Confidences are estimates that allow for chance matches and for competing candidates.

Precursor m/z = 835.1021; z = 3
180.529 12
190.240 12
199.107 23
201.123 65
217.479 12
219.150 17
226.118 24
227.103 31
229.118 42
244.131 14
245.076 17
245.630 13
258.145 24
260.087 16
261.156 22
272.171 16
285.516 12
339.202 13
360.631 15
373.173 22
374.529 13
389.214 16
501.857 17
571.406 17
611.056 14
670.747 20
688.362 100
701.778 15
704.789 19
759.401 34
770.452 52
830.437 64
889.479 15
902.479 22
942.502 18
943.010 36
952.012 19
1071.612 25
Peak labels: 261.156 [y3 +GGK]; 389.214 [y5 +GA]; 688.362 [y8 +PTT]; 759.401 [y9 +A]; 830.437 [y10 +A]; 1071.612 [y12 +KI]; 902.479 [y18^2]; 952.012 [y19^2 +V]; 229.118 [b2 +VE]; 244.131 [y3-NH3]; 943.010 [y19-H2O^2]; 942.502 [b9-H2O]; 201.123 [a2]; 199.107 [internal-PT]; 245.076 [internal-ED]; 258.145 [internal-SGI]; 260.087 [internal-DSG]; 373.173 [internal-DSGI]
Interpretation: VEDSGIVFIDEIDKIAAPTTGAGGK
Posterior probability: 90%
Modifications: none
Monoisotopic mass: 2502.2853 Da
Precursor mass error: -0.4 ppm
Bonds covered: 9 of 24
Observed mass: 2502.284 Da

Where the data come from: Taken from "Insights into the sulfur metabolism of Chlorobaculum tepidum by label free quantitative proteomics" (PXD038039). The sample material stems from Chlorobaculum tepidum TLS. Proteins were proteolysed with trypsin. Tandem mass spectra were obtained by HCD.